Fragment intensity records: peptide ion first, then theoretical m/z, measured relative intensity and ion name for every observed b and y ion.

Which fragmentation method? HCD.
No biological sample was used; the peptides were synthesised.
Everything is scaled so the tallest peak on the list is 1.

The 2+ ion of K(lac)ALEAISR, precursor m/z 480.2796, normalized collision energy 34
175.12 0.29 y_1
262.15 0.06 y_2
272.16 0.27 b_2
375.24 0.09 y_3
385.24 0.18 b_3
446.27 0.36 y_4
514.29 0.02 b_4
575.31 0.41 y_5
688.40 1.00 y_6
759.44 0.60 y_7

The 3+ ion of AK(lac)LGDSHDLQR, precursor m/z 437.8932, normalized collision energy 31
175.12 0.59 y_1
272.16 0.54 b_2
303.18 0.11 y_2
334.68 0.27 y_5^2
378.19 0.45 y_6^2
385.24 0.17 b_3
416.26 0.24 y_3
435.71 0.06 y_7^2
442.27 0.05 b_4
464.22 0.82 y_8^2
520.76 1.00 y_9^2
531.29 0.44 y_4
557.29 0.01 b_5
620.82 0.13 y_10^2
668.35 0.12 y_5
755.38 0.11 y_6
870.41 0.07 y_7
927.43 0.14 y_8

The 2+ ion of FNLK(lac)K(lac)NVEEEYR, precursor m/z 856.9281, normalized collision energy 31
175.12 0.63 y_1
262.12 0.89 b_2
338.18 0.27 y_2
375.20 0.21 b_3
467.22 0.17 y_3
559.30 0.06 b_8^2
569.77 0.03 y_8^2
575.32 0.12 b_4
596.27 0.19 y_4
725.31 0.41 y_5
726.37 0.04 y_10^2
769.87 0.02 b_11^2
783.39 0.09 y_11^2
824.38 0.09 y_6
889.48 0.06 b_6
938.42 1.00 y_7
988.55 0.02 b_7
1138.54 0.73 y_8
1338.65 0.42 y_9
1375.67 0.02 b_10
1451.74 0.10 y_10